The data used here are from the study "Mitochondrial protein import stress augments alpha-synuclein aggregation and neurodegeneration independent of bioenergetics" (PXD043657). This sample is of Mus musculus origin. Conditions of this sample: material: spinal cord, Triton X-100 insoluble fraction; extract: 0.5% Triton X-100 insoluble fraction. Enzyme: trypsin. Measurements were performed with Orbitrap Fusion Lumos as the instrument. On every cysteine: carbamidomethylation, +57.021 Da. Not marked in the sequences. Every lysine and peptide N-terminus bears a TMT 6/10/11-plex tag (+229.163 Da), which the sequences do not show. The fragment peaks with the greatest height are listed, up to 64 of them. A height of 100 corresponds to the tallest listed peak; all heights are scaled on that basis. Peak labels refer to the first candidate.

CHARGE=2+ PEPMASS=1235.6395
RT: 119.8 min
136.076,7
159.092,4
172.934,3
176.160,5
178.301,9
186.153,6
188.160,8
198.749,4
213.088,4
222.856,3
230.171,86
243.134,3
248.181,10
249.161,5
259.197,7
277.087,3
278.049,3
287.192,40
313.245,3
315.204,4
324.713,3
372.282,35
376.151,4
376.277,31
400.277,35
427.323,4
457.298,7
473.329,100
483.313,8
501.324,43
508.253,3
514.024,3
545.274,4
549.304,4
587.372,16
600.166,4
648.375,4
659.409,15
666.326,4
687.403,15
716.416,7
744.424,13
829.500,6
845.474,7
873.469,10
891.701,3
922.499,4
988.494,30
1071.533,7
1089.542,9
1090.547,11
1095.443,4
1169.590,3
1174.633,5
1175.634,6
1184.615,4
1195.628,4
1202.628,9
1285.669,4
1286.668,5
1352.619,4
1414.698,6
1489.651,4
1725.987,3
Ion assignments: 136.076 -> Y immonium | 159.092 -> W immonium | 230.171 -> tag ion | 243.134 -> int(LE) | 259.197 -> a1 | 277.087 -> int(M[Oxidation]E) | 287.192 -> b1 | 372.282 -> a2 | 376.277 -> y1 | 400.277 -> b2 | 473.329 -> y2 | 483.313 -> b3-H2O | 501.324 -> b3 | 587.372 -> y3 | 659.409 -> a4 | 687.403 -> b4 | 716.416 -> y4 | 744.424 -> b5 | 829.500 -> y5 | 845.474 -> a6 | 873.469 -> b6 | 988.494 -> b7 | 1071.533 -> b8-H2O | 1089.542 -> b8 | 1090.547 -> b8 isotope | 1174.633 -> a9 | 1175.634 -> a9 isotope | 1184.615 -> b9-H2O | 1202.628 -> b9 | 1285.669 -> b10-CH4SO | 1286.668 -> b10-CH4SO isotope | 1414.698 -> b11-CH4SO
Best candidate: GITWGEDTLM[Oxidation]EYLENPK
Confidence: 0.99
Molecular formula: C105[13C]8H174N22[15N]2O35S
Explained intensity: 81%
Protein: Cytochrome c, somatic (Cycs, P62897)
Taxon: Mus musculus
Precursor neutral mass: 2469.264 Da
Order not fixed by the main ion series: M10-Y12